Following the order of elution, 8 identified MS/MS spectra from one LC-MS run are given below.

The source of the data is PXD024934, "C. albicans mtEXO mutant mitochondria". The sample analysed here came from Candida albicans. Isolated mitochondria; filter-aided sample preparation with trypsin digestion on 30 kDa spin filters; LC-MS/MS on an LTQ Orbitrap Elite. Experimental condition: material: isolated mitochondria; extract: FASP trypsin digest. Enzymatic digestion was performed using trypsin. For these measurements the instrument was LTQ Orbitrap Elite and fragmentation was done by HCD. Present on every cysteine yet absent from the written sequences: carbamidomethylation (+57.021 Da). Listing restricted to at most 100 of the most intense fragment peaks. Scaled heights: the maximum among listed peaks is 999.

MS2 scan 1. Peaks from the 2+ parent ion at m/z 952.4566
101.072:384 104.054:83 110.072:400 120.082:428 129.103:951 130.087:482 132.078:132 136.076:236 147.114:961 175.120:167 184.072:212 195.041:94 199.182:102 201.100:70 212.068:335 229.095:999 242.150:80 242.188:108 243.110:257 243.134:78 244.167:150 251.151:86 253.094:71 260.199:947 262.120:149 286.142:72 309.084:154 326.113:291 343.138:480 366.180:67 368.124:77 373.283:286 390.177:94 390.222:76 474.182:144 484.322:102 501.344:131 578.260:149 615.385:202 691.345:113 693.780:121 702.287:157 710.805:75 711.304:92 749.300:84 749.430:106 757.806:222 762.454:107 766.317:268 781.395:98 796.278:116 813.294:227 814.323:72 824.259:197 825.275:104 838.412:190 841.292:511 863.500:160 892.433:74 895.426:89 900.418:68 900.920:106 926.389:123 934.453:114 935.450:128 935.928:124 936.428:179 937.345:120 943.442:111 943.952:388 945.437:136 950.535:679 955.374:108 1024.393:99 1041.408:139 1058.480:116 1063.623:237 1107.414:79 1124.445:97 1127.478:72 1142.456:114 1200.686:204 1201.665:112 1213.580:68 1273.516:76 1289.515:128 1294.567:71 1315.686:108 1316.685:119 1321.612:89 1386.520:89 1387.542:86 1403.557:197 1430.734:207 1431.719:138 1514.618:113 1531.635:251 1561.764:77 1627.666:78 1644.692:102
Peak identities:
101.072  imm. Q
104.054  imm. M
110.072  imm. H
120.082  imm. F
129.103  y1-H2O
130.087  y1-NH3
147.114  y1
201.100  a2
212.068  b2-NH3
229.095  b2
242.150  QI internal
242.188  y2-H2O
243.110  NQ internal
251.151  HI internal
253.094  DH internal
260.199  y2
262.120  FN internal
326.113  b3-NH3
343.138  b3
366.180  DHI internal
368.124  DDH internal
373.283  y3
390.177  FNQ internal
474.182  b4
484.322  y4-NH3
501.344  y4
615.385  y5
693.780  b12-NH3^2
702.287  b12^2
757.806  b13-NH3^2
762.454  y6
766.317  b13^2
781.395  y13^2
813.294  a7
824.259  b7-NH3
838.412  y14^2
841.292  b7
863.500  y7
895.426  y15^2
937.345  b8-NH3
943.442  precursor-H2O^2
943.952  precursor-NH3^2
950.535  y8
1024.393  b9-NH3
1041.408  b9
1063.623  y9
1124.445  b10-H2O
1142.456  b10
1200.686  y10
1289.515  b11
1315.686  y11
1316.685  y11 iso1
1386.520  b12-NH3
1403.557  b12
1430.734  y12
1514.618  b13-NH3
1531.635  b13
1561.764  y13
1627.666  b14-NH3
1644.692  b14
Call: NNNMDDHISTFNQILK, probability 0.99
Calculated monoisotopic mass: 1902.8894 Da
Precursor mass error: +4.8 ppm
Bond coverage: 15 of 15
Order not fixed by the main ion series: none

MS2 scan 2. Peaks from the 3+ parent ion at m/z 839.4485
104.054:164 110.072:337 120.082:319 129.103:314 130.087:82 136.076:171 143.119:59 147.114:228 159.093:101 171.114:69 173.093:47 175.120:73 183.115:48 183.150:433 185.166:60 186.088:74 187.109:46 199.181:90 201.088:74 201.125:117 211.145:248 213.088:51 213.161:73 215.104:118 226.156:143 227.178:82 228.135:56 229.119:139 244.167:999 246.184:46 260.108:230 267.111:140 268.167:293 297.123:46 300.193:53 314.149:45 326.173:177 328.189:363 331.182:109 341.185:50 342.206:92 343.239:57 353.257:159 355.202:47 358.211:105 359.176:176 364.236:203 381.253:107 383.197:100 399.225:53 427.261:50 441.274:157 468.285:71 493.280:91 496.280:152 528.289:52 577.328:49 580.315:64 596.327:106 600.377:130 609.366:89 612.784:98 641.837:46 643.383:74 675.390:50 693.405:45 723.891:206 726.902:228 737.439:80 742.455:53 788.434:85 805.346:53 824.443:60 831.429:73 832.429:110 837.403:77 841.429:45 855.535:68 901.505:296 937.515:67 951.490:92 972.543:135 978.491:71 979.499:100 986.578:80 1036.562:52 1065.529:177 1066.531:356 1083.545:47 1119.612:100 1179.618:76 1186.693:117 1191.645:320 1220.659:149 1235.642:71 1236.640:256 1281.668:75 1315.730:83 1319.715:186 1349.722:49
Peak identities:
110.072  imm. H
129.103  y1-H2O
130.087  y1-NH3
147.114  y1
159.093  imm. W
187.109  a2
215.104  b2
246.184  y2
300.193  a3
314.149  ANAG internal
328.189  b3
342.206  DIL internal
355.202  PVSA internal
441.274  b4
596.327  y11^2
600.377  y6
737.439  y7
832.429  y16^2
1179.618  b12-H2O
1191.645  y11
1236.640  b13-H2O
1319.715  y13
Call: VDILVANAGASWGAPLEDHPVSAVK, probability 0.90
Calculated monoisotopic mass: 2515.3071 Da
Precursor mass error: +6.6 ppm
Bond coverage: 10 of 24
Order not fixed by the main ion series: V1-D2, V5-G9, A10-W12, G13-A14, P15-D18, P20-A23

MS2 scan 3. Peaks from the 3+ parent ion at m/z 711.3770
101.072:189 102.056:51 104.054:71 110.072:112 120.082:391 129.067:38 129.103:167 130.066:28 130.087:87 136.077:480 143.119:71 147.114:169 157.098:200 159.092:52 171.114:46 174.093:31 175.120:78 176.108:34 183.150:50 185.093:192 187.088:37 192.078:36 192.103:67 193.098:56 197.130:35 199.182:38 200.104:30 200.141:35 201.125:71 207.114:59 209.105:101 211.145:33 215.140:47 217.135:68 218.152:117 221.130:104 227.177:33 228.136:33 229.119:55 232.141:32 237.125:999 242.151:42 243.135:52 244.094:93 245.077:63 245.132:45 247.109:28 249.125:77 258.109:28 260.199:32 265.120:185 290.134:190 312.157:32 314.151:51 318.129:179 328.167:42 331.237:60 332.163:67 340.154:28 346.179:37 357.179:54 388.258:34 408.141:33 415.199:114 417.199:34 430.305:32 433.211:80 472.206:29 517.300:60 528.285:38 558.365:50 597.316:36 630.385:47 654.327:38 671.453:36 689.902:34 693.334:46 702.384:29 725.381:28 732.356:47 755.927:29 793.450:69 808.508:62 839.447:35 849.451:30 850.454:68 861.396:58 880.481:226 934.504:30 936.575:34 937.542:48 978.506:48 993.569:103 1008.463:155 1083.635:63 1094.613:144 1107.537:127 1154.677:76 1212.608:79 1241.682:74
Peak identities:
101.072  imm. Q
102.056  imm. E
110.072  imm. H
120.082  imm. F
129.103  y1-H2O
130.087  y1-NH3
136.077  imm. Y
147.114  y1
200.141  y2-H2O
201.125  y2-NH3
218.152  y2
237.125  a2
247.109  b2-H2O
265.120  b2
331.237  y3
357.179  LDQ internal
408.141  YED internal
430.305  y4
472.206  DLDQ internal
558.365  y5
671.453  y6
689.902  y12-NH3^2
755.927  y13^2
808.508  y7
934.504  y16^2
936.575  y8
1083.635  y9
1154.677  y10
Call: TYEDLDQLAFQHIQVIAK, probability 0.99
Calculated monoisotopic mass: 2131.0950 Da
Precursor mass error: +6.7 ppm
Bond coverage: 12 of 17
Order not fixed by the main ion series: T1-Y2, E3-L5, D6-L8

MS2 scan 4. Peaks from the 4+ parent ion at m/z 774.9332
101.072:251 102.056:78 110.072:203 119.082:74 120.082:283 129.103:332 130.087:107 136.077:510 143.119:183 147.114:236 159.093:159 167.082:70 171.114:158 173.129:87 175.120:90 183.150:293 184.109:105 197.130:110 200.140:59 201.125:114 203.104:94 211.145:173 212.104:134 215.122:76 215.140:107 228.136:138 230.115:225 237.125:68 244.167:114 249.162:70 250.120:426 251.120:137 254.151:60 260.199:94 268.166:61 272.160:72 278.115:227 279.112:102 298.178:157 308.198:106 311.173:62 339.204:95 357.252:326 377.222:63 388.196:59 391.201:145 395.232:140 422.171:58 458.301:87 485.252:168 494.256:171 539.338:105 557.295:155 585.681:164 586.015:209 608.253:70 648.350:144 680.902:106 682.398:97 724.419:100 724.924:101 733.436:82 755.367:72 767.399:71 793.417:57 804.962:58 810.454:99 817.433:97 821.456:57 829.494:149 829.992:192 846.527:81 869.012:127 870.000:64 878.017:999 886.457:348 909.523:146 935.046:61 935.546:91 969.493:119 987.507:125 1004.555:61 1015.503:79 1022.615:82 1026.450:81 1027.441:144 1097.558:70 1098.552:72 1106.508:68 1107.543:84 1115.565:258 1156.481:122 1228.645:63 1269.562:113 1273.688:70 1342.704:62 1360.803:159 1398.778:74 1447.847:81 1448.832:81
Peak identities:
101.072  imm. Q
102.056  imm. E
110.072  imm. H
129.103  y1-H2O
130.087  y1-NH3
147.114  y1
173.129  IS-CO internal
183.150  PI-CO internal
184.109  NP-CO internal
197.130  IT-H2O internal
200.140  b2
201.125  IS internal
211.145  PI internal
212.104  NP internal
215.140  IT internal
228.136  y6^3
230.115  TQ internal
260.199  y2
298.178  PIS internal
308.198  PPI internal
311.173  b3-H2O
339.204  PLQ internal
357.252  y3
395.232  PPIS internal
458.301  y4
485.252  b9-H2O^2
494.256  b9^2
557.295  b5
585.681  y16^3
586.015  y16^3 iso1
680.902  y12^2
682.398  y6
724.419  y13^2
724.924  y13^2 iso1
755.367  b7-H2O
793.417  y7-NH3
810.454  y7
829.494  y15^2
829.992  y15^2 iso1
869.012  y16-H2O^2
878.017  y16^2
886.457  b8
909.523  y8
935.046  y17^2
935.546  y17^2 iso1
969.493  b9-H2O
987.507  b9
1022.615  y9
1097.558  b10-H2O
1098.552  b10-NH3
1115.565  b10
1228.645  b11
1342.704  b12
1360.803  y12
1447.847  y13
Call: KAEEVSEITQLNPPISPLQIVQSHTPLK, probability 0.99
Calculated monoisotopic mass: 3095.6867 Da
Precursor mass error: +5.5 ppm
Bond coverage: 18 of 27
Order not fixed by the main ion series: K1-A2, E3-V5, S6-I8, P14-I15, P17-Q19, S23-H24

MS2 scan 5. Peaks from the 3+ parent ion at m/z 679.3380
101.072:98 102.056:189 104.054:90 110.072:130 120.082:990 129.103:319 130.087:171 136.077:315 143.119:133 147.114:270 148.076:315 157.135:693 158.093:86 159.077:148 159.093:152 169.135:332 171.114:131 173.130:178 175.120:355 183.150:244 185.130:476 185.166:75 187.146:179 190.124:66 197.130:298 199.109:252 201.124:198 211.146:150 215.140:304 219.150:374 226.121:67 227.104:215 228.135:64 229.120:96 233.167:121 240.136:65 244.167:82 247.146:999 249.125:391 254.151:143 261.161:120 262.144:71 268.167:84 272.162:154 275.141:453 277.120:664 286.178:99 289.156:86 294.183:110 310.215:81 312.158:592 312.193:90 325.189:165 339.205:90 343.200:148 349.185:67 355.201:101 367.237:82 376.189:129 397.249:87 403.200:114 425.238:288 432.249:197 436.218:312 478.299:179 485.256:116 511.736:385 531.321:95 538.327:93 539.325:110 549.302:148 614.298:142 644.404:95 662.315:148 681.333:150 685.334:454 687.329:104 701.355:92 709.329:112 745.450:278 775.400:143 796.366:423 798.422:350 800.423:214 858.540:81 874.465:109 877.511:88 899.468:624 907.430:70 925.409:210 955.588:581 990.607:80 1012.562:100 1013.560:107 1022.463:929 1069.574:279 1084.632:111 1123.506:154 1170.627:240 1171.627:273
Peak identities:
102.056  imm. E
120.082  imm. F
158.093  y1-NH3
175.120  y1
249.125  a2
277.120  b2
294.183  LTP-H2O internal
312.158  PVD internal
312.193  LTP internal
349.185  y3
376.189  b3
436.218  y4
511.736  y9^2
538.327  PVDLL internal
549.302  y5
709.329  y6
796.366  y7
800.423  b7
925.409  y8
1022.463  y9
1123.506  y10
Call: FEVPVDLLTPESCISSSR, probability 0.90
Calculated monoisotopic mass: 2034.9932 Da
Precursor mass error: -0.5 ppm
Bond coverage: 12 of 17
Order not fixed by the main ion series: F1-E2, P4-L7

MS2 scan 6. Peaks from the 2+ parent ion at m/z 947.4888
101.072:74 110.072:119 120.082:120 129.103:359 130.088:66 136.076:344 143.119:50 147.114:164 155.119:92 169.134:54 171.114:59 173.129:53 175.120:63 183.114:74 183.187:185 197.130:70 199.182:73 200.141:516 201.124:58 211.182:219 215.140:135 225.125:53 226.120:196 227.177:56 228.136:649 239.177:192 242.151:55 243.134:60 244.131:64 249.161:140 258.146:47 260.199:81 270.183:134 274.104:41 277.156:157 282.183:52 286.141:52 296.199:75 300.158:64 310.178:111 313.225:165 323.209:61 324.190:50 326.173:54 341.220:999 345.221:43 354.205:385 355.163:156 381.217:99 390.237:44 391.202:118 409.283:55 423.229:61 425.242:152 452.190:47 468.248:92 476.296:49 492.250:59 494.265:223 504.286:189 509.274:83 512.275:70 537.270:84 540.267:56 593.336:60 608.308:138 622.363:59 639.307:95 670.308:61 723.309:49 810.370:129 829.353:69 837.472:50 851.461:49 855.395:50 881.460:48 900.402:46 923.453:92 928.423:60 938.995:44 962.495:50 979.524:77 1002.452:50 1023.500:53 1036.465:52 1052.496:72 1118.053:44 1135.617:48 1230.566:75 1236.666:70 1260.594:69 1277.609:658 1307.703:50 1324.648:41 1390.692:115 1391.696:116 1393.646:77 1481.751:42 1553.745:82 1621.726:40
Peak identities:
101.072  imm. Q
120.082  imm. F
129.103  y1-H2O
130.088  y1-NH3
136.076  imm. Y
147.114  y1
173.129  LS-CO internal
183.114  LS-H2O internal
199.182  LL-CO internal
200.141  a2
201.124  LS internal
215.140  EL-CO internal
225.125  EL-H2O internal
226.120  PQ internal
227.177  LL internal
228.136  b2
243.134  EL internal
249.161  LY-CO internal
258.146  y2-H2O
274.104  SDA internal
277.156  LY internal
313.225  a3
323.209  b3-H2O
324.190  b3-NH3
341.220  b3
355.163  PQE internal
423.229  y3
468.248  LPQE internal
504.286  b4
537.270  y4
608.308  y5
639.307  y11^2
670.308  PQELSD internal
810.370  y7
881.460  y15-H2O^2
923.453  y8
1052.496  y9
1277.609  y11
1390.692  y12
1391.696  y12 iso1
1553.745  y13
Call: NLLYLPQELSDANFEK, probability 0.99
Calculated monoisotopic mass: 1892.9520 Da
Precursor mass error: +5.8 ppm
Bond coverage: 11 of 15
Order not fixed by the main ion series: N1-L2, P6-Q7, S10-D11, F14-E15

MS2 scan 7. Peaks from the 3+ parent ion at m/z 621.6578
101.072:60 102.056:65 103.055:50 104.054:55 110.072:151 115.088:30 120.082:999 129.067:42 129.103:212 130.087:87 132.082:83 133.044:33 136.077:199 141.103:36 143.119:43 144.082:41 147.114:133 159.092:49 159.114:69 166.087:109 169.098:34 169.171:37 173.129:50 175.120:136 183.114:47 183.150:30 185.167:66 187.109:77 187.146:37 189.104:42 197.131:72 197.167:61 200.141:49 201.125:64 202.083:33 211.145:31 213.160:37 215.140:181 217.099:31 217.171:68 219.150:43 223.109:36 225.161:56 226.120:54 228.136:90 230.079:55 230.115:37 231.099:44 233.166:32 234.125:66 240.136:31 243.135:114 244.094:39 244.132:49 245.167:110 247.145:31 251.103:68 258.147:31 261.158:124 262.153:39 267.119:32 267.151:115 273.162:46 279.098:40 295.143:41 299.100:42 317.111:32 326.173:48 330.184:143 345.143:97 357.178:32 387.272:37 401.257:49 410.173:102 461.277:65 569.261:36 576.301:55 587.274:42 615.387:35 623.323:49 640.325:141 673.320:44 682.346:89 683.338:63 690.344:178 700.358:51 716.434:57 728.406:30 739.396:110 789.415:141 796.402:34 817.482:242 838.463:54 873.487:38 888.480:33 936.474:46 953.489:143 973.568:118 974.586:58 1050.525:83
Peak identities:
102.056  a1
120.082  imm. F
129.103  y1-H2O
130.087  y1-NH3
147.114  y1
215.140  a2
243.135  b2
244.132  y2-NH3
261.158  y2
299.100  NDS-H2O internal
317.111  NDS internal
326.173  b3-H2O
345.143  TEN internal
357.178  ENL internal
461.277  y4
569.261  b5-H2O
576.301  y5
587.274  b5
673.320  y6-NH3
682.346  b6-H2O
683.338  b6-NH3
690.344  y6
700.358  b6
789.415  y7
796.402  b7-NH3
936.474  y8
1050.525  y9
Call: ELTENLINFVNDSINK, probability 0.99
Calculated monoisotopic mass: 1861.9422 Da
Precursor mass error: +5.0 ppm
Bond coverage: 11 of 15
Order not fixed by the main ion series: E1-L2, T3-N5, S13-I14

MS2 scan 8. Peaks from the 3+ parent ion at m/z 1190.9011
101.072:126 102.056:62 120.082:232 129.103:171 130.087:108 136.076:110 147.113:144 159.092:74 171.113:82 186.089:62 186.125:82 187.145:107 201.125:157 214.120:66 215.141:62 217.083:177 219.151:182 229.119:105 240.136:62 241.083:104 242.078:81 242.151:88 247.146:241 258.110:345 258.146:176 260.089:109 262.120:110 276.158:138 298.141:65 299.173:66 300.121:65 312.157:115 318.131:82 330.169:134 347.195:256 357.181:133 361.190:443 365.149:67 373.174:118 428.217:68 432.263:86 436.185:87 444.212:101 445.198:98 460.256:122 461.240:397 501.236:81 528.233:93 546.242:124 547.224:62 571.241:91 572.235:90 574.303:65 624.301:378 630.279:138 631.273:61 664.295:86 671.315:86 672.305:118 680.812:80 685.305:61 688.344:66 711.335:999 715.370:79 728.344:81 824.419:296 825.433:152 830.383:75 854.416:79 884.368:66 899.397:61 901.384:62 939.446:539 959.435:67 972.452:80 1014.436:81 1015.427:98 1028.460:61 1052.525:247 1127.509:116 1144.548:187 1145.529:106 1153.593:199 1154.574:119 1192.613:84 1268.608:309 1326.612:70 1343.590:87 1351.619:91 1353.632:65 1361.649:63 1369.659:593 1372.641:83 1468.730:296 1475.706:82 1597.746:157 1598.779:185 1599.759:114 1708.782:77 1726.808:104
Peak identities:
101.072  imm. Q
102.056  imm. E
120.082  imm. F
129.103  y1-H2O
130.087  y1-NH3
136.076  imm. Y
147.113  y1
171.113  GL internal
186.089  NA internal
186.125  NV-CO internal
187.145  TI-CO internal
201.125  VT internal
214.120  NV internal
215.141  TI internal
217.083  DT internal
219.151  a2
229.119  ID internal
242.078  DSG-H2O internal
242.151  LQ internal
247.146  b2
258.110  QE internal
258.146  y2-H2O
260.089  DSG internal
262.120  FN internal
276.158  y2
299.173  GLQ internal
300.121  TDT-H2O internal
318.131  TDT internal
330.169  y3-NH3
347.195  y3
357.181  QEV internal
361.190  b3
365.149  SYN internal
373.174  IDSG internal
428.217  GLQE internal
432.263  a4
436.185  SYNA internal
444.212  y4-NH3
445.198  DTID internal
460.256  b4
461.240  y4
574.303  b5
624.301  y5
671.315  b6-NH3
688.344  b6
711.335  y6
824.419  y7
854.416  y15-H2O^2
899.397  b8-H2O
939.446  y8
1014.436  b9-NH3
1052.525  y9
1127.509  b10-NH3
1144.548  b10
1153.593  y10
1268.608  y11
1343.590  b12-NH3
1369.659  y12
1468.730  y13
1708.782  y15-NH3
Call: VFNVNNNDNIDTIDSGLQEVTDTIDISYNAEK, probability 0.99
Calculated monoisotopic mass: 3569.6645 Da
Precursor mass error: +4.7 ppm
Bond coverage: 19 of 31
Order not fixed by the main ion series: V1-F2, N7-I10, D11-E19